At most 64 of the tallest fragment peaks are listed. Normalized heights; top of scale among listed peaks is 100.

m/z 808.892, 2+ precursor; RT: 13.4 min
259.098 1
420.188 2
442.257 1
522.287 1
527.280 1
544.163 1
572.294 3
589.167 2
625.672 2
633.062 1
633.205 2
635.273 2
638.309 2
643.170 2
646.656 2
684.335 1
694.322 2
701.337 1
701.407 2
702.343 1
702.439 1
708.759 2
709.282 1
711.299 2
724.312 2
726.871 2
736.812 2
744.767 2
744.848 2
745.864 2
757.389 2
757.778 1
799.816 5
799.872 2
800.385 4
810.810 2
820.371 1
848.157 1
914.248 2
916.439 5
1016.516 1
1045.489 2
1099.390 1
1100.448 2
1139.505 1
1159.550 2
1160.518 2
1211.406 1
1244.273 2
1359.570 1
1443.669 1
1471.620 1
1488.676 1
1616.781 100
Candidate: KTVENEPYVHNMR
Est. probability: 90%
Other contenders: n/a
Elemental formula: C69H109N21O22S
Calculated mass: 1615.7777 Da
Bonds covered: 5 of 12
Protein match: Alpha-2-macroglobulin-like (LOC116038854, A0A8C9Y2E2)
Neutral mass: 1615.769 Da
Peak assignments: b5+ (572.294), y11++ (694.322), b6+ (701.337), y12++ (744.848), prec-H2O++ (799.872), prec-NH3++ (800.385), y7+ (916.439), y8+ (1045.489), y9+ (1159.550), y12+ (1488.676), prec+ (1616.781)

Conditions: Proteins were cut into peptides with trypsin. Instrument: timsTOF Pro.